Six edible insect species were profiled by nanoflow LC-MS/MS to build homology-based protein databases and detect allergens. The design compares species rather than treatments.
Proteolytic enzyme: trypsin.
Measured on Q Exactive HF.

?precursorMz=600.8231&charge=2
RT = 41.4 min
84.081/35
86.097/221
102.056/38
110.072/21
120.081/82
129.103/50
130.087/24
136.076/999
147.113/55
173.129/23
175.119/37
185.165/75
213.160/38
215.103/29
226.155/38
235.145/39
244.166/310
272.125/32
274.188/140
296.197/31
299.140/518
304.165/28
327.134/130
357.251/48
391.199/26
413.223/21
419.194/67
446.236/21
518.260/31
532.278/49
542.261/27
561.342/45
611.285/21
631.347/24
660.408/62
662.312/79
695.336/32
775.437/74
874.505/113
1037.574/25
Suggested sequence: YYVDVGFLPK (prob. 0.99)
Modifications: none; Calculated mass: 1199.6227 Da; Explained intensity: 79%; Backbone bonds with an ion: 8 of 9; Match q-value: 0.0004; Observed mass: 1199.632 Da
Fragment matches:
- 84.081: immonium K-NH3
- 86.097: immonium L/I
- 120.081: immonium F
- 129.103: y1-H2O
- 130.087: y1-NH3
- 136.076: immonium Y
- 147.113: y1
- 215.103: int VD
- 226.155: y2-H2O
- 244.166: y2
- 272.125: int DVG
- 299.140: a2
- 304.165: int VGF
- 327.134: b2
- 357.251: y3
- 419.194: int DVGF
- 561.342: y5
- 660.408: y6
- 775.437: y7
- 874.505: y8
- 1037.574: y9